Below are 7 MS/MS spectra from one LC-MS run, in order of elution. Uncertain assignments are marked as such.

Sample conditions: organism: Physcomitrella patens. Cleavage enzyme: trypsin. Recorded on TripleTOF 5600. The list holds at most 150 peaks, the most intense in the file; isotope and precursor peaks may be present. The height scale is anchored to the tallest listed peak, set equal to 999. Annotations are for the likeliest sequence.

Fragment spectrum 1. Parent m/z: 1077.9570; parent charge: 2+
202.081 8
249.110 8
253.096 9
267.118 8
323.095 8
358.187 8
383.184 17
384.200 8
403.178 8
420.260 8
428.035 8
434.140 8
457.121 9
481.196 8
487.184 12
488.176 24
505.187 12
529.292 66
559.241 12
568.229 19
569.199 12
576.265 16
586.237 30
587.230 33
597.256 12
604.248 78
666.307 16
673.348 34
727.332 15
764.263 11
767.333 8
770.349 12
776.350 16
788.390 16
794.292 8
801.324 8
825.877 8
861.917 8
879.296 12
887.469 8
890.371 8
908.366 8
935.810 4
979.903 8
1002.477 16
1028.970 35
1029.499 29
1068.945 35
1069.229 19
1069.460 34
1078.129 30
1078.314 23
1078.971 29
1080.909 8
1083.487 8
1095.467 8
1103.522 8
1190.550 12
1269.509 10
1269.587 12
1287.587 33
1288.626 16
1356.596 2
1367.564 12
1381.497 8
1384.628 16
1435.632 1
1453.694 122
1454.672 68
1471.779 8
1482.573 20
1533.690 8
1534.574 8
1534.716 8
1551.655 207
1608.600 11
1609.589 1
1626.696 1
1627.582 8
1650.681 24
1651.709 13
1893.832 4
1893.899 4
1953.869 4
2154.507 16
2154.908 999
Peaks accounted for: 202.081 b2, 403.178 internal SSEV, 487.184 b5-18, 505.187 b5, 529.292 y5, 576.265 a6, 586.237 b6-18, 587.230 b6-17, 604.248 b6, 673.348 y7, 727.332 y15-98^2, 767.333 y15-18^2, 788.390 y8, 825.877 y16^2, 890.371 y17^2, 1002.477 y10, 1028.970 prec-98^2, 1068.945 prec-18^2, 1069.460 prec-17^2, 1103.522 y11, 1190.550 y12, 1269.587 y13-18, 1287.587 y13, 1356.596 y14-98, 1453.694 y15-98, 1482.573 b14, 1551.655 y15, 1608.600 b16-18, 2154.908 prec
Shortlist:
1. SNSSEVPS[Phospho]PSTDVDGSPGLDK [favoured]

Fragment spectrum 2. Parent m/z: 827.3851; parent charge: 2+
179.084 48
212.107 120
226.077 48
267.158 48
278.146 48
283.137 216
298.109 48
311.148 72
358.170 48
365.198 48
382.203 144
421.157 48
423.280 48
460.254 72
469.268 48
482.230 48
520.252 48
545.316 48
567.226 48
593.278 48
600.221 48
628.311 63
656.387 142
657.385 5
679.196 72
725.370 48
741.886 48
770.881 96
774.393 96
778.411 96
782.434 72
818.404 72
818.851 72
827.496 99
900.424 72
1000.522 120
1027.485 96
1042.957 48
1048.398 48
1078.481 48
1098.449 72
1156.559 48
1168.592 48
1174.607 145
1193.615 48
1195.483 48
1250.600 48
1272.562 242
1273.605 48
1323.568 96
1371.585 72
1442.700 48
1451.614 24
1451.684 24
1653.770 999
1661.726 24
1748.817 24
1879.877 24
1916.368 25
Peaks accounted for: 212.107 b2, 283.137 b3, 382.203 b4, 460.254 y4, 593.278 y11^2, 656.387 y6, 657.385 y6+i, 774.393 b8, 778.411 prec-98^2, 782.434 y8-98, 900.424 b10-98, 1000.522 y10-98, 1027.485 y9, 1174.607 y12-98, 1272.562 y12, 1323.568 b13, 1442.700 y14, 1653.770 prec
Shortlist:
1. NPAVSSAFGS[Phospho]PVEVGR [secure]
Calculated monoisotopic mass: 1652.7560 Da
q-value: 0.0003
Order not shown by the fragments: N1-P2, S6-A7, G9-S10, P11-V12, V14-R16

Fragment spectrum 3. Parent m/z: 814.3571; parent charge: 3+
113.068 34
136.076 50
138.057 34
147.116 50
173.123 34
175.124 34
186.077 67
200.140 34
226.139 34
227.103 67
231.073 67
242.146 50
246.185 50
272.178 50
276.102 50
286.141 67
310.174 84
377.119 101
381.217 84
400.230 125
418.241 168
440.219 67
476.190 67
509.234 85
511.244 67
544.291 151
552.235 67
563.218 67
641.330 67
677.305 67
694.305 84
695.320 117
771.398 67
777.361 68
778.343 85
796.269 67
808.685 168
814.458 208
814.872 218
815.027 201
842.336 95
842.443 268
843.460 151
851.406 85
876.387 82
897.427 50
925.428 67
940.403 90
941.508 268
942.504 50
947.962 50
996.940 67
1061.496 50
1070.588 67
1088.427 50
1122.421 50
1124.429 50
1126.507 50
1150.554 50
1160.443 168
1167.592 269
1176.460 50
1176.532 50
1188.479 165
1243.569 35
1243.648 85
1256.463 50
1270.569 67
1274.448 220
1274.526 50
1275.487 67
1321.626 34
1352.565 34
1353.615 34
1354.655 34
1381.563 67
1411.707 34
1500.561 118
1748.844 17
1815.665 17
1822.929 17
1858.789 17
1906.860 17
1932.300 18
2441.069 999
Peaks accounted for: 136.076 immonium Y, 286.141 b3, 310.174 y2, 381.217 y3, 641.330 y11^2, 771.398 y6, 808.685 prec-17^3, 842.443 y7, 876.387 b8-98, 940.403 b17-18^2, 941.508 y8, 942.504 y8+i, 947.962 y17-98^2, 996.940 y17^2, 1126.507 y19-17^2, 1160.443 b10, 1167.592 y10, 1256.463 b11-18, 1274.448 b11, 1500.561 b13, 2441.069 prec
Shortlist:
1. GDIYS[Phospho]DSRADNPEVANIYAYK [favoured]
2. GDIYSDS[Phospho]RADNPEVANIYAYK [outside chance]
Same sequence; the site is what is uncertain.

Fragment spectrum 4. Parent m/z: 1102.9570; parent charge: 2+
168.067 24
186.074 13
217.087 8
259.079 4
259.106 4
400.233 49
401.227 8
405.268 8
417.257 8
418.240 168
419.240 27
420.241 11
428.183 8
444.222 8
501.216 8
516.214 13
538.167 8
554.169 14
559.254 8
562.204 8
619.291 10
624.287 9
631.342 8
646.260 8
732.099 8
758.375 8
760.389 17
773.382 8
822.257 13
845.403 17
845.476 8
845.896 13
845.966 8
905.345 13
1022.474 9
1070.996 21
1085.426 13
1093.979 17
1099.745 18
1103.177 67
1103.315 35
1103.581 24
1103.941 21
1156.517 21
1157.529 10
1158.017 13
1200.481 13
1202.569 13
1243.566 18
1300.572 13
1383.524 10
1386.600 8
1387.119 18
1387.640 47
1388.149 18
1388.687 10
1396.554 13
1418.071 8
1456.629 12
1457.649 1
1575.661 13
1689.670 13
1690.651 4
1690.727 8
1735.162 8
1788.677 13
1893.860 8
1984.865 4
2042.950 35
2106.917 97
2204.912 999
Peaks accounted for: 631.342 y5, 760.389 y6, 1200.481 b10-98, 1202.569 y10-98, 1300.572 y10, 1456.629 y11, 1575.661 b13-98, 1788.677 b14, 2204.912 prec
Shortlist:
1. M[Oxidation]LEDEDRPES[Phospho]FEVDLER [probable]
Calculated monoisotopic mass: 2203.8981 Da
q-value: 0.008
Order not shown by the fragments: M1-D6, P8-F11, V13-D14, L15-R17

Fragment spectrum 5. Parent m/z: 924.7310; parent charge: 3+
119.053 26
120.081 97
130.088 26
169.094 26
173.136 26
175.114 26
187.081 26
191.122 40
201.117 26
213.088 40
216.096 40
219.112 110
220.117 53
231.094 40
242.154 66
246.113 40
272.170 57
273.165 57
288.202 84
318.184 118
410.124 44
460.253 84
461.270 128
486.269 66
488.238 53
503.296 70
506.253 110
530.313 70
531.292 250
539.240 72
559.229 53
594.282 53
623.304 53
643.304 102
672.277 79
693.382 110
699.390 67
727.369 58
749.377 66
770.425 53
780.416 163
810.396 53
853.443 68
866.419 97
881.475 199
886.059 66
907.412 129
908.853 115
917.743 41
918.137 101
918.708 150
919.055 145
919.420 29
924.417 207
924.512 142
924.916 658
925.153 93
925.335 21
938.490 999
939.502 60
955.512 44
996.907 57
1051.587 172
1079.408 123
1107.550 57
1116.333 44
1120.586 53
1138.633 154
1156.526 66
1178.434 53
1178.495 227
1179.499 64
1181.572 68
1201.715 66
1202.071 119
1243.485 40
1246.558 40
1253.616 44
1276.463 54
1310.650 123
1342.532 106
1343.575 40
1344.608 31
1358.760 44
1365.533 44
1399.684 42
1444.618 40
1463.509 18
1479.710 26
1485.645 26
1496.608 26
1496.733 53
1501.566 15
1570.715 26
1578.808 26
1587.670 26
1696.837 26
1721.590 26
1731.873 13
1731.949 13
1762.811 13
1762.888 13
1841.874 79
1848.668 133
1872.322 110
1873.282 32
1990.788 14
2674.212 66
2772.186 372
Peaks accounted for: 216.096 b2, 288.202 y2, 693.382 y5, 780.416 y6, 881.475 y7, 918.708 prec-18^3, 919.055 prec-17^3, 938.490 y8, 939.502 y8+i, 1051.587 y9, 1079.408 b10-98, 1120.586 y10-18, 1138.633 y10, 1178.495 b11-98, 1179.499 b11-98+i, 1253.616 y11, 1276.463 b11, 1310.650 y12, 1479.710 y14-17, 1496.733 y14, 1721.590 b16
Shortlist:
1. TNYS[Phospho]GPSDM[Oxidation]QVGEGDSLGTSYEILR [favoured]
2. TNYSGPS[Phospho]DM[Oxidation]QVGEGDSLGTSYEILR [outside chance]
3. TNY[Phospho]SGPSDM[Oxidation]QVGEGDSLGTSYEILR [outside chance]
4. T[Phospho]NYSGPSDM[Oxidation]QVGEGDSLGTSYEILR [outside chance]
Same sequence; the site is what is uncertain.

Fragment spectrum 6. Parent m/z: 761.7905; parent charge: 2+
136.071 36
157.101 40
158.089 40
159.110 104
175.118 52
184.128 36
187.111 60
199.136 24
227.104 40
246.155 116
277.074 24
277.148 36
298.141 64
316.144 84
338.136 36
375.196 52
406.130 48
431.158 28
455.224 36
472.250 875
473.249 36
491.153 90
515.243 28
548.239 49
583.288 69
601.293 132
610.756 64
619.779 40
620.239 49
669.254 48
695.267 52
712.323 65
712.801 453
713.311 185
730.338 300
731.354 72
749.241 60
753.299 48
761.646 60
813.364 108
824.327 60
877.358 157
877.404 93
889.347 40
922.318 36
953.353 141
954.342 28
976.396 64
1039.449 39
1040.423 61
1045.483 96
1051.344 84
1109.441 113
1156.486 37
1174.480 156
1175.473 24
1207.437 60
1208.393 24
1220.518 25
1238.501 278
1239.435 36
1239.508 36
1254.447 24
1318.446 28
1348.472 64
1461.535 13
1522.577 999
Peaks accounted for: 159.110 a2, 175.118 y1, 187.111 b2, 227.104 internal EP, 246.155 y2, 298.141 b3-18, 316.144 b3, 375.196 y3, 406.130 internal M[Oxidation]EE, 455.224 y4-17, 472.250 y4, 473.249 y4+i, 548.239 b5-98, 583.288 y5-18, 601.293 y5, 695.267 b6-98, 712.323 y6-18, 712.801 prec-98^2, 713.311 y6-17, 730.338 y6, 824.327 b7-98, 877.358 y7, 953.353 b8-98, 1040.423 y8, 1051.344 b8, 1109.441 y9-98, 1207.437 y9, 1238.501 y10-98, 1239.508 y10-98+i, 1318.446 y10-18, 1348.472 b11, 1522.577 prec
Shortlist:
1. SVES[Phospho]YM[Oxidation]EEPEAR [secure]
Calculated monoisotopic mass: 1521.5695 Da
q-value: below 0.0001
Order not shown by the fragments: S1-V2

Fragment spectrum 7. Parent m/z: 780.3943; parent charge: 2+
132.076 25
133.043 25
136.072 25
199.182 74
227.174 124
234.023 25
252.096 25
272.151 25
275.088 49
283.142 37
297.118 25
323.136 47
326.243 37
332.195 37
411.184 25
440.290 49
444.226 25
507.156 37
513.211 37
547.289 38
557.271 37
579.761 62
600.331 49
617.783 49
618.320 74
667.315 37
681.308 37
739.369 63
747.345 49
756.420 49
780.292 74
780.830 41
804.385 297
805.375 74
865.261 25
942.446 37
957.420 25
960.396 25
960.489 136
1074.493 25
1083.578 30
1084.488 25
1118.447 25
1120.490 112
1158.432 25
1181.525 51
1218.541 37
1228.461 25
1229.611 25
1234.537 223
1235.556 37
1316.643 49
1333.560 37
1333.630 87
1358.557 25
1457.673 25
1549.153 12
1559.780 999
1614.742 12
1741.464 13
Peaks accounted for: 133.043 immonium C(cam), 199.182 a2, 227.174 b2, 326.243 b3, 332.195 y3, 440.290 b4, 547.289 y5, 600.331 b5, 617.783 y12^2, 618.320 y6, 667.315 y13^2, 739.369 b7-17, 756.420 b7, 804.385 y8, 942.446 y10-18, 960.489 y10, 1120.490 y11, 1234.537 y12, 1333.630 y13
Shortlist:
1. IIVNC[Carbamidomethyl]GVGEASQNAK [secure]
Calculated monoisotopic mass: 1558.7773 Da
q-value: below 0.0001
Order not shown by the fragments: G6-V7, G8-E9, S11-Q12, N13-K15